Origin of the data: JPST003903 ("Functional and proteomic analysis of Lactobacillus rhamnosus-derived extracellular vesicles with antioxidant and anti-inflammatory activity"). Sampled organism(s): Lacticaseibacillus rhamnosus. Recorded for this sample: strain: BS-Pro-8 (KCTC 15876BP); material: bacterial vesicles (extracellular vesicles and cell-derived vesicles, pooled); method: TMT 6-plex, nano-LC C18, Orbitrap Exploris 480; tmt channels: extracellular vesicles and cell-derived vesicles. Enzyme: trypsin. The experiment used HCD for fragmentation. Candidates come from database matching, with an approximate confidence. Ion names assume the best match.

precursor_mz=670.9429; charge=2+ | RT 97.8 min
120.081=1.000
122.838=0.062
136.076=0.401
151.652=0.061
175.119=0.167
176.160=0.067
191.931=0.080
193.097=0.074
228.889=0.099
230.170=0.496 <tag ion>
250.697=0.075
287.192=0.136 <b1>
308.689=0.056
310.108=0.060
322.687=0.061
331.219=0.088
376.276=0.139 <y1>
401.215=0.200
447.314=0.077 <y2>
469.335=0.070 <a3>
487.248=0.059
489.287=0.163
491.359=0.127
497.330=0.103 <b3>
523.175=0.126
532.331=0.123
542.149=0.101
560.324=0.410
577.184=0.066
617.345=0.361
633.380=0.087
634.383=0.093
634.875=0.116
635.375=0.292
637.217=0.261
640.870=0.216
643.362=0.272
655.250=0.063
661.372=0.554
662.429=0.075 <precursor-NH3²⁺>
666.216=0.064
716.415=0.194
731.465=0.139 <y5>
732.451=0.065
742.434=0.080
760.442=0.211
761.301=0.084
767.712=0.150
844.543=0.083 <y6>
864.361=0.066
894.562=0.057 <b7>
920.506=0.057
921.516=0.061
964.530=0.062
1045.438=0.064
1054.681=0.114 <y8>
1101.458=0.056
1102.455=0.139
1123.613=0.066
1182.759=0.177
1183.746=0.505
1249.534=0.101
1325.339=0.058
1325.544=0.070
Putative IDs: {"(+229.16)-GPIINGLAK(+229.16)": "high, 90%"}
Mods: a TMT 6/10/11-plex tag on the N-terminus and a TMT 6/10/11-plex tag on K9 | Bond coverage: 5 of 8 | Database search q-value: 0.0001 | Precursor neutral mass: 1339.871 Da | Order not fixed by the main ion series: P2-I3, N5-L7